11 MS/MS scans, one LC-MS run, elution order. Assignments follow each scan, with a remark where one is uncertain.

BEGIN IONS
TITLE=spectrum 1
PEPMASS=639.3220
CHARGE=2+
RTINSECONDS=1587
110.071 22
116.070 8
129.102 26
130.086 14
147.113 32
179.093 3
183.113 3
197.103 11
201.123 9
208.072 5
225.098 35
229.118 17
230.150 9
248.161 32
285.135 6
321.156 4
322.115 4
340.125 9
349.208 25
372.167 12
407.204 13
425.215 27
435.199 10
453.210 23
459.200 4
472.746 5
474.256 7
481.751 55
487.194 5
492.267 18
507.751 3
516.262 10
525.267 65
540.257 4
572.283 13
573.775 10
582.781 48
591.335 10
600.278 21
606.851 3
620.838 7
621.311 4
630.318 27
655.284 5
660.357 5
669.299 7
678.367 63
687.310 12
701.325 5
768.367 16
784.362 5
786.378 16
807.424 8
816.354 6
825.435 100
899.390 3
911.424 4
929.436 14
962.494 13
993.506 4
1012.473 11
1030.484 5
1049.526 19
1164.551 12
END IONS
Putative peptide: IDSHFSVE[+14.0157]TTK (0.90)
Chemical formula: C56H88N14O20
Calculated mass: 1276.6299 Da
Error: -0.4 ppm
Fragment assignments:
- y7+, 825.435
- y9++, 525.267
- y6+, 678.367
- y8++, 481.751
- y10++, 582.781
- internal SH, 225.098
- y2+, 248.161
- y1+, 147.113
- a4+, 425.215
- prec-H2O++, 630.318
- y1-H2O+, 129.102
- y3+, 349.208
- b4+, 453.210
- immonium H, 110.071
- b5+, 600.278
- y9+, 1049.526
- y4+, 492.267
- b2+, 229.118
- b7+, 786.378
- b7-H2O+, 768.367
- y1-NH3+, 130.086
- b8+, 929.436
- a5+, 572.283
- y8+, 962.494
- internal SHF, 372.167
- b6+, 687.310
- y10+, 1164.551
- b9-H2O+, 1012.473
- internal SH-CO, 197.103
- y9-H2O++, 516.262
- y10-H2O++, 573.775
- y5+, 591.335
- b4-H2O+, 435.199
- a2+, 201.123
- internal DSH, 340.125
- y2-H2O+, 230.150
- y7-H2O+, 807.424
- y4-H2O+, 474.256
- b6-H2O+, 669.299
- internal HF, 285.135
- y6-H2O+, 660.357
- y8-H2O++, 472.746
- b9+, 1030.484
- internal DSHF, 487.194
- b8-H2O+, 911.424
- internal SHFS, 459.200
- internal DSH-H2O, 322.115

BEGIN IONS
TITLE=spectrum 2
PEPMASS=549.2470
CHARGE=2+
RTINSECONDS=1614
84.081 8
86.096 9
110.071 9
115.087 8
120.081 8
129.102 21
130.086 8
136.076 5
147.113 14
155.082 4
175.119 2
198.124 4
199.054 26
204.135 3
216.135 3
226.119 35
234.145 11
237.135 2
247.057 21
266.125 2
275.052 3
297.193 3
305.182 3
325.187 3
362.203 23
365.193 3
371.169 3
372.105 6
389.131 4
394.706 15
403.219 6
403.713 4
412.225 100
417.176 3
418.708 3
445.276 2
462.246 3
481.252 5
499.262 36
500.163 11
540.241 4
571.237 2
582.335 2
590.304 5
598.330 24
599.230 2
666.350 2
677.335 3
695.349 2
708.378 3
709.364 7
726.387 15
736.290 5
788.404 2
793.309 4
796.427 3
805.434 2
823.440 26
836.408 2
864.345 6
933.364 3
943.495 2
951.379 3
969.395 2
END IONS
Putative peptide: C[+39.9949]MPQVHGASK (0.75); or something else (0.25)
Fragment assignments:
- y8++, 412.225
- y5+, 499.262
- internal PQ, 226.119
- y8+, 823.440
- y6+, 598.330
- y4+, 362.203
- y1-H2O+, 129.102
- a2+, 247.057
- y7+, 726.387
- y1+, 147.113
- y2+, 234.145
- b4+, 500.163
- immonium H, 110.071
- y1-NH3+, 130.086
- immonium K-NH3, 84.081
- y7-NH3+, 709.364
- y8-H2O++, 403.219
- b3+, 372.105
- b8+, 864.345
- b6+, 736.290
- y5-H2O+, 481.252
- internal PQVHGA, 590.304
- y8-NH3++, 403.713
- b7+, 793.309
- internal PQ-CO, 198.124
- prec-H2O++, 540.241
- internal PQV, 325.187
- y3+, 305.182
- y2-H2O+, 216.135
- internal QVH, 365.193
- b2+, 275.052
- y7-H2O+, 708.378
- b9-H2O+, 933.364
- b9+, 951.379
- internal PQVH, 462.246
- a5+, 571.237
- y8-H2O+, 805.434
- b5+, 599.230
- internal VH, 237.135
- internal HGA, 266.125

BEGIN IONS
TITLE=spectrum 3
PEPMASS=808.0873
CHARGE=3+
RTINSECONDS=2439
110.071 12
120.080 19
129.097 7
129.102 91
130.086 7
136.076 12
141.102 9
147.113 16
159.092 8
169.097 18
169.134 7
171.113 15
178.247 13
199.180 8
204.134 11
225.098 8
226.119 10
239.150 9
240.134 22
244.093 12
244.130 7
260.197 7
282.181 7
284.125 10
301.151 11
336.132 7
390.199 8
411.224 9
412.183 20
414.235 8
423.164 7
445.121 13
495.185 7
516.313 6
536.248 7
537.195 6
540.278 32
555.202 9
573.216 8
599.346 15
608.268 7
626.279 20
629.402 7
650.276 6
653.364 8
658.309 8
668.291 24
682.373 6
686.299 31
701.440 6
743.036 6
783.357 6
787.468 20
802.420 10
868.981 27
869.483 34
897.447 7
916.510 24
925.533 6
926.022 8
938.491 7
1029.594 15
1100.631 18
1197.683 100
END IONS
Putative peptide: [+43.0058]-DNGDKIPADQKPAIESALQQLK (0.80); or something else (0.20)
Fragment assignments:
- y11+, 1197.683
- y1-H2O+, 129.102
- y16++ isotope, 869.483
- internal PADQK, 540.278
- y16++, 868.981
- y8+, 916.510
- internal PADQ, 412.183
- y7+, 787.468
- y10+, 1100.631
- y1+, 147.113
- y9+, 1029.594
- y11++, 599.346
- internal GDK, 301.151
- internal PAD, 284.125
- prec-NH3+++, 802.420
- internal PAIE, 411.224
- internal GDKI, 414.235
- y1-NH3+, 130.086
- y5+, 629.402
- y2+, 260.197
- internal IPA, 282.181
- b7+, 783.357
- y4+, 516.313

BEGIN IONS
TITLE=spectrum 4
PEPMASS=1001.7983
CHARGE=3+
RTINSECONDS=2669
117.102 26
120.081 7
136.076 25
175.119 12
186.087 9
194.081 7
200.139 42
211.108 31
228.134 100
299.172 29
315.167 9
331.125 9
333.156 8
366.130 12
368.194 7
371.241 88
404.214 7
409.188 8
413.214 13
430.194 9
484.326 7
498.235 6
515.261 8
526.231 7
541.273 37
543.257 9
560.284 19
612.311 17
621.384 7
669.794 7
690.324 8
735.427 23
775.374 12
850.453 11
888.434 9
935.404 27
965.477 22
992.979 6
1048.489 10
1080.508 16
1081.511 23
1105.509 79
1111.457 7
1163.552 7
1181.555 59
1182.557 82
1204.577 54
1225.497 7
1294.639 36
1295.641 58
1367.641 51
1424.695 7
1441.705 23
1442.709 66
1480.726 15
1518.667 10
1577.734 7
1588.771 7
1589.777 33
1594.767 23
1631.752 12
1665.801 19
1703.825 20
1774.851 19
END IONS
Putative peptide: VQSDYSSTDAGNLANLYVGLC[+57.0215]YAHQEK (0.99)
Chemical formula: C129H195N35O46S
Calculated mass: 3002.3716 Da
Error: +0.5 ppm
Fragment assignments:
- b2+, 228.134
- y9+, 1105.509
- y10+, 1204.577
- y11+, 1367.641
- a2+, 200.139
- y4+, 541.273
- b2-NH3+, 211.108
- internal NLA, 299.172
- y7+, 935.404
- immonium Y, 136.076
- y13+, 1594.767
- y14+, 1665.801
- y5+, 612.311
- y12+, 1480.726
- internal NLAN, 413.214
- y6+, 775.374
- internal SDY, 366.130
- y8+, 1048.489
- b4+, 430.194
- internal AN, 186.087
- b3+, 315.167
- internal QSD, 331.125
- y13-NH3+, 1577.734
- b11+, 1111.457
- b12+, 1225.497
- y3+, 404.214

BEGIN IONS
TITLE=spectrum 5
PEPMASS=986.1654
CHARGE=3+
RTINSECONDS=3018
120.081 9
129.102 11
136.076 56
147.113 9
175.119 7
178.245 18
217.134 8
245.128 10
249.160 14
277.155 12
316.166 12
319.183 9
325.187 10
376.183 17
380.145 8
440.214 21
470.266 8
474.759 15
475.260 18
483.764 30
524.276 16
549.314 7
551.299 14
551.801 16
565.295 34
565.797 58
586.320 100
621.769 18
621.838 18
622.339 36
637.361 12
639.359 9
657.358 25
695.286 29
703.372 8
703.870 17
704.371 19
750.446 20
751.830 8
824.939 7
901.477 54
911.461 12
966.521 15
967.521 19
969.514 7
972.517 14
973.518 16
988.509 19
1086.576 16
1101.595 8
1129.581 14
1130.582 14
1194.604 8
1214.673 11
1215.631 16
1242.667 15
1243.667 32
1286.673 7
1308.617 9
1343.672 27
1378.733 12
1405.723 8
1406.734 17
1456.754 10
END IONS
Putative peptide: RMVHILSEYLYLEDGYAPFAPLNDK as its M+2 isotope (0.99)
Chemical formula: C137H204N32O39S
Calculated mass: 2953.4684 Da
Fragment assignments:
- y5+, 586.320
- b9++ isotope, 565.797
- immonium Y, 136.076
- y8+, 901.477
- b10++ isotope, 622.339
- b9++, 565.295
- b10+ isotope, 1243.667
- b8++, 483.764
- y6+, 657.358
- internal PLND, 440.214
- b6+, 750.446
- b8+ isotope, 967.521
- b11++ 2nd isotope, 704.371
- b10++, 621.838
- b8-H2O++ isotope, 475.260
- y3+, 376.183
- b11++ isotope, 703.870
- b11+ isotope, 1406.734
- b4+, 524.276
- y9+ isotope, 973.518
- b10+, 1242.667
- b8+, 966.521
- b8-H2O++, 474.759
- b9+ isotope, 1130.582
- y9+, 972.517
- internal YL-CO, 249.160
- b9+, 1129.581
- internal YL, 277.155
- b5+, 637.361
- internal APF, 316.166
- a10+, 1214.673
- y1-H2O+, 129.102
- internal PF, 245.128
- internal PLN, 325.187
- immonium F, 120.081
- b5++, 319.183
- y1+, 147.113
- internal PF-CO, 217.134
- b11+, 1405.723
- b11++, 703.372
- internal SEY, 380.145
- a9+, 1101.595

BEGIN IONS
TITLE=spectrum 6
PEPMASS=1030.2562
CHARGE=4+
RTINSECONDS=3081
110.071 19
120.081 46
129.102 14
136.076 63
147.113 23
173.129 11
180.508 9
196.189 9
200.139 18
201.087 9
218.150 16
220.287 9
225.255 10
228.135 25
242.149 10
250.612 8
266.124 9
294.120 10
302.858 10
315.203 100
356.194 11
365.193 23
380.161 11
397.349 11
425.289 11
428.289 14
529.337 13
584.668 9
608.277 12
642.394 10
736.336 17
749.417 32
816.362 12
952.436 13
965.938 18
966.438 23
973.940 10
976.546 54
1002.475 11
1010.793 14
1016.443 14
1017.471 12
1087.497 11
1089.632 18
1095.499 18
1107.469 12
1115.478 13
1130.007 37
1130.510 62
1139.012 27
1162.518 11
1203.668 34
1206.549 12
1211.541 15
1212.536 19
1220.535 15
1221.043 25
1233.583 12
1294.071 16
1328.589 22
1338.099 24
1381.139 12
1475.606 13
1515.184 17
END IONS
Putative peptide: VQHQDQYTN[+0.9840]ASSDRWLTSASYFSLQNINLGYTLPAK (0.95)
Chemical formula: C183H273N49O60
Calculated mass: 4116.9817 Da
Error: +3.4 ppm
Source protein: SusC/RagA family protein (CUB97_06180, A0A2M8M9J5)
Protein positions: 986-1021
Fragment assignments:
- y3+, 315.203
- immonium Y, 136.076
- b20-NH3++, 1130.510
- y9+, 976.546
- immonium F, 120.081
- b20-H2O++, 1130.007
- y11+, 1203.668
- y7+, 749.417
- b20++, 1139.012
- b2+, 228.135
- b21++ isotope, 1221.043
- b16++ isotope, 966.438
- y1+, 147.113
- b3+, 365.193
- b23-H2O++, 1328.589
- immonium H, 110.071
- a2+, 200.139
- y10+, 1089.632
- b16++, 965.938
- b19++, 1095.499
- b26++, 1515.184
- b6+, 736.336
- b22++, 1294.071
- y2+, 218.150
- b21++, 1220.535
- b21-H2O++, 1211.541
- y1-H2O+, 129.102
- y4+, 428.289
- y5+, 529.337
- b13+, 1475.606
- b9+, 1115.478
- b14++, 816.362
- b5+, 608.277
- internal LQN, 356.194
- internal LQ, 242.149
- internal QH, 266.124

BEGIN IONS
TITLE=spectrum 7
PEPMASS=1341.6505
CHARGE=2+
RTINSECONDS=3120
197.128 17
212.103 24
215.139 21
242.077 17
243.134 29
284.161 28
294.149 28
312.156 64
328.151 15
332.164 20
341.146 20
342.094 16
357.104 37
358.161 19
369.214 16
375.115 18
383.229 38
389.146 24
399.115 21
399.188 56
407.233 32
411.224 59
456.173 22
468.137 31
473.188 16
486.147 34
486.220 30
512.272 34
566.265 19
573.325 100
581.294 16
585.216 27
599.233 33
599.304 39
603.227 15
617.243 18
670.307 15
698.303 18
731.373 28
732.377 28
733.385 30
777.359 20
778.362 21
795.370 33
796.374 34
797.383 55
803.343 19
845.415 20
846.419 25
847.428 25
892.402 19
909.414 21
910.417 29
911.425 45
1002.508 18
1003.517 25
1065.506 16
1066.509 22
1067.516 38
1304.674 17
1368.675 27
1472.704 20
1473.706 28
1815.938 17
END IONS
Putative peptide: IEDDGSVSPVSDISTLGVNP[+15.9949]NYLM[+15.9949]K (0.40); or something else (0.60)
Fragment assignments:
- internal PVSD, 399.188
- y6+, 797.383
- y7+, 911.425
- internal PVSDIS, 599.304
- internal VSPV, 383.229
- y9+, 1067.516
- internal PVSDI, 512.272
- b6-H2O+, 599.233
- y3+, 407.233
- y6-CH4SO+, 733.385
- b2+, 243.134
- internal VSP, 284.161
- y13-H2O++, 732.377
- y2+, 294.149
- y12+, 1368.675
- y7-CH4SO+, 847.428
- y9-CH4SO+, 1003.517
- a2+, 215.139
- b3+, 358.161
- b8+, 803.343
- b7-H2O+, 698.303
- internal DDGS, 375.115
- b6+, 617.243
- b4+, 473.188

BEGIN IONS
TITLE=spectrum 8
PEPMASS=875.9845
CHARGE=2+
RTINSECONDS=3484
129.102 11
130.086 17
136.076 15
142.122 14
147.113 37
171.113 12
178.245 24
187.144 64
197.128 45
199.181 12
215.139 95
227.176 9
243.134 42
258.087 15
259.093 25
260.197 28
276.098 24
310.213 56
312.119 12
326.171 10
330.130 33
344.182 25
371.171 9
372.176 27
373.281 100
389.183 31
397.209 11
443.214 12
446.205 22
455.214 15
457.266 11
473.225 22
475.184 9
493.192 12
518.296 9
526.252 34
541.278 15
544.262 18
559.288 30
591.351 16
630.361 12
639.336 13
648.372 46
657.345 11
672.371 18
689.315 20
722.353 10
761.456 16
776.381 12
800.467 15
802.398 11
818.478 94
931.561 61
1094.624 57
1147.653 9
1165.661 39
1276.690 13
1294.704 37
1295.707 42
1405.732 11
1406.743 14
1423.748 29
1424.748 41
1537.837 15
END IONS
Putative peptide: ITIEEAYLGIGW[+31.9898]LLK (0.90)
Chemical formula: C83H131N17O24
Calculated mass: 1749.9553 Da
Error: -0.5 ppm
Fragment assignments:
- y3+, 373.281
- b2+, 215.139
- y7+, 818.478
- a2+, 187.144
- y8+, 931.561
- y9+, 1094.624
- b3-H2O+, 310.213
- y5+, 648.372
- b2-H2O+, 197.128
- y11+ isotope, 1295.707
- internal IE, 243.134
- y12+ isotope, 1424.748
- y10+, 1165.661
- y1+, 147.113
- y11+, 1294.704
- internal EEA, 330.130
- internal IGW[+31.9898], 389.183
- y12+, 1423.748
- y2+, 260.197
- internal IEE, 372.176
- internal TIE, 344.182
- internal EE, 259.093
- internal GW[+31.9898], 276.098
- internal TIEE, 473.225
- internal GIGW[+31.9898], 446.205
- y1-NH3+, 130.086
- y4+, 591.351
- y6+, 761.456
- immonium Y, 136.076
- y12-H2O+ isotope, 1406.743
- b6-H2O+, 639.336
- y11-H2O+, 1276.690
- internal EEAY, 493.192
- internal EEA-H2O, 312.119
- internal LL-CO, 199.181
- internal IEEA, 443.214
- internal LG, 171.113
- b4+, 457.266
- b6+, 657.345
- y1-H2O+, 129.102
- b7-H2O+, 802.398
- y12-H2O+, 1405.732
- internal TIE-H2O, 326.171
- internal LL, 227.176

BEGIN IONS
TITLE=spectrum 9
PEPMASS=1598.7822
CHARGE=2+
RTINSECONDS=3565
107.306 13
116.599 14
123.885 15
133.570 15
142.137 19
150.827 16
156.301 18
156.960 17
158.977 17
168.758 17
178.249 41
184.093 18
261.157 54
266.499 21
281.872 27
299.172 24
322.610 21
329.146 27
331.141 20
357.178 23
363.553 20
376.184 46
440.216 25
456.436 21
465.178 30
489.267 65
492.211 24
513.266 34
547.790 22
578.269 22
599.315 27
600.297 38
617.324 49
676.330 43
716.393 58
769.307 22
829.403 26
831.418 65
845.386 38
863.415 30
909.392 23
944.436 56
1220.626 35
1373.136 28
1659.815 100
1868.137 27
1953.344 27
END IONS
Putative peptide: AINVDYWLTNASSTPINDFELDVQIDNK as its M+1 isotope (0.45); or AINVDYWITNASSTPINDFELDVQIDNK as its M+1 isotope (0.45)
The sequence fits with Ile and with Leu.
Fragment assignments under the best match:
- y14+, 1659.815
- y4+, 489.267
- y7+, 831.418
- y6+, 716.393
- y2+, 261.157
- y5+, 617.324
- y3+, 376.184
- b6+, 676.330
- y5-NH3+, 600.297
- b7-NH3+, 845.386
- y10+, 1220.626
- b5+, 513.266
- internal DYW, 465.178
- internal NVD, 329.146
- y5-H2O+, 599.315
- internal PIND, 440.216
- b3+, 299.172
- internal NVDY, 492.211
- internal QID, 357.178

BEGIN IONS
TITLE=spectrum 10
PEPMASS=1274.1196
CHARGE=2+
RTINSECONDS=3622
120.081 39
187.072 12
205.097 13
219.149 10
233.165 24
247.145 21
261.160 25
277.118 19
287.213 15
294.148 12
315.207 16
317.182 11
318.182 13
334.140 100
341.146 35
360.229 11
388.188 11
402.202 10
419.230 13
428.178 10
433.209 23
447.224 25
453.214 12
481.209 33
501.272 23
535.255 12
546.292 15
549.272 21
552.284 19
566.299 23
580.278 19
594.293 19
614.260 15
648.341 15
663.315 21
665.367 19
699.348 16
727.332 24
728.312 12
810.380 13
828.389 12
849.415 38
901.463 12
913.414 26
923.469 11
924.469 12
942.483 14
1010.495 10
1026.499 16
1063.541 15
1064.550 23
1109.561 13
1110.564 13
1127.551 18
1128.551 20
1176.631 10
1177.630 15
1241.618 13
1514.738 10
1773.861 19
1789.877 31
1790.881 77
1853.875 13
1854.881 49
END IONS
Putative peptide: LFGEFVPGADSWLTLSVM[+15.9949]NTSMK as its M+1 isotope (0.80); or LFGEFVPGADSWLTLSVMNTSM[+15.9949]K as its M+1 isotope (0.10)
The fragments leave the site open.
Fragment assignments under the best match:
- y17-CH4SO+ isotope, 1790.881
- y17+ isotope, 1854.881
- immonium F, 120.081
- y8-CH4SO+, 849.415
- y17-CH4SO+, 1789.877
- y8+, 913.414
- b4+, 447.224
- b2+, 261.160
- a2+, 233.165
- y10-CH4SO+ isotope, 1064.550
- a5+, 566.299
- y6-CH4SO+, 663.315
- y10+ isotope, 1128.551
- y5+, 580.278
- b5+, 594.293
- y10+, 1127.551
- y9+, 1026.499
- y10-CH4SO+, 1063.541
- y11-CH4SO+ isotope, 1177.630
- b3+, 318.182
- y17+, 1853.875
- a4+, 419.230
- prec-CH4SO++, 1241.618
- y11-CH4SO+, 1176.631

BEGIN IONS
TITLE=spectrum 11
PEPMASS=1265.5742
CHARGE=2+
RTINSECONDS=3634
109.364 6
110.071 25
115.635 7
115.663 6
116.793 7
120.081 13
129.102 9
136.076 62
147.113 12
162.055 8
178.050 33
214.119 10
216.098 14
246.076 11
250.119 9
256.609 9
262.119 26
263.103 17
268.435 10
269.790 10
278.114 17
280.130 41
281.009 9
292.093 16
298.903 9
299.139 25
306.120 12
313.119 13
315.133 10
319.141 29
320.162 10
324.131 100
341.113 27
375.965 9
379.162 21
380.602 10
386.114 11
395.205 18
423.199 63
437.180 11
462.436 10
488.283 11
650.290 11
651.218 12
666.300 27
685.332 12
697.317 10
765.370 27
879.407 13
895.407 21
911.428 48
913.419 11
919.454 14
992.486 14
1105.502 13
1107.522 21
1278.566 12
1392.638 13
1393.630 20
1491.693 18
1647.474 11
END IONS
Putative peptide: DAHVWGVNLDGNNIN[+0.9840]FGVYYNF as its M+1 isotope (0.40); or DAHVWGVNLDGNN[+0.9840]INFGVYYNF as its M+1 isotope (0.35); or DAHVWGVNLDGN[+0.9840]NINFGVYYNF as its M+1 isotope (0.10)
Fragment assignments under the best match:
- b3+, 324.131
- b4+, 423.199
- immonium Y, 136.076
- y2+, 280.130
- b6+, 666.300
- b7+, 765.370
- y2-H2O+, 262.119
- immonium H, 110.071
- b10+, 1107.522
- b13+ isotope, 1393.630
- a4+, 395.205
- internal YN, 278.114
- y2-NH3+, 263.103
- b9+, 992.486
- b8+, 879.407
- immonium F, 120.081
- b13+, 1392.638
- b3-H2O+, 306.120
- internal GVY, 320.162
- internal VN, 214.119
- internal YN-CO, 250.119

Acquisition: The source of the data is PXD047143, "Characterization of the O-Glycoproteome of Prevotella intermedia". The sample derives from Prevotella intermedia ATCC 25611 = DSM 20706. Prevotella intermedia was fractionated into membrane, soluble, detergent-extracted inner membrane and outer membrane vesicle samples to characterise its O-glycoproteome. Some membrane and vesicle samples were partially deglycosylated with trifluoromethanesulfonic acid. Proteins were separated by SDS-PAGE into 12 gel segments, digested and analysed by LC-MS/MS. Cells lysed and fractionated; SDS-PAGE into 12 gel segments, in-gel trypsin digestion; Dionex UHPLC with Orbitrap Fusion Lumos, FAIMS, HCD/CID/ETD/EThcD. Conditions of this sample: strain: ATCC 25611. Cleavage enzyme: trypsin. The mass spectrometer was Orbitrap Fusion Lumos.